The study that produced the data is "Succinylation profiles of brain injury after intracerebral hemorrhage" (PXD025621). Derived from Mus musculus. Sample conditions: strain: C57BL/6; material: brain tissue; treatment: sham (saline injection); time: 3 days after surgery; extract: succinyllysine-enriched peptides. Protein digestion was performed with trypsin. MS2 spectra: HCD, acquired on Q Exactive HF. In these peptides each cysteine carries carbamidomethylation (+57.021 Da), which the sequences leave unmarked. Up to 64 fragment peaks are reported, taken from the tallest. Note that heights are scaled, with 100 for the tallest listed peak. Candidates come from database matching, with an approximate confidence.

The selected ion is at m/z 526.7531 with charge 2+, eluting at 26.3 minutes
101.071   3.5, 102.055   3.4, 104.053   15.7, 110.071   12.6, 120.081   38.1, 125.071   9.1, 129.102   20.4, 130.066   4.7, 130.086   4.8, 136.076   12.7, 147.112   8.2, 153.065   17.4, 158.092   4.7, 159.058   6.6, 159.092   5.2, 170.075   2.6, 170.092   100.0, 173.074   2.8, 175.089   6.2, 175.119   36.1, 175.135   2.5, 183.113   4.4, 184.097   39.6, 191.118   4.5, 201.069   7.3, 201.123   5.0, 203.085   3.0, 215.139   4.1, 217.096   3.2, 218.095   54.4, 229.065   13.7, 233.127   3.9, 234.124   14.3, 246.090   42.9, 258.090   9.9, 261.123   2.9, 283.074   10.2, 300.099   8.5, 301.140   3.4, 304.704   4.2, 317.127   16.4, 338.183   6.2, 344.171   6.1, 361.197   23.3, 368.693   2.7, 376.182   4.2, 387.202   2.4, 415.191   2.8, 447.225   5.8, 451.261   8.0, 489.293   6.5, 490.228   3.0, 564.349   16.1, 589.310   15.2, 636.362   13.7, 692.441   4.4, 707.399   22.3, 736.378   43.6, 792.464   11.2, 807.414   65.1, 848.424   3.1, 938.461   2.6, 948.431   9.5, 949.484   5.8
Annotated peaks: 175.12 y1+ +R | 361.20 y2+ +W | 589.31 y3+ +K(succ) | 736.38 y4+ +F | 368.69 y4++ | 807.41 y5+ +A | 938.46 y6+ +M | 246.09 b2+ +NM | 317.13 b3+ +A | 158.09 y1-NH3+ | 344.17 y2-NH3+ | 229.07 b2-NH3+ | 300.10 b3-NH3+ | 218.10 a2+ | 175.09 internal-MA-CO | 203.09 internal-MA | 447.23 internal-AFK(succ) | 104.05 imm. M | 120.08 imm. F | 159.09 imm. W
ID: NMAFK(succ)WR
Probability correct: 0.99
PTMs: succinylation on K5; Formula: C48H69N13O12S; Monoisotopic mass: 1051.4909 Da; Precursor error: +0.7 ppm; Backbone bonds with an ion: 6 of 6; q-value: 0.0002; Organism: Mus musculus; Neutral mass: 1051.492 Da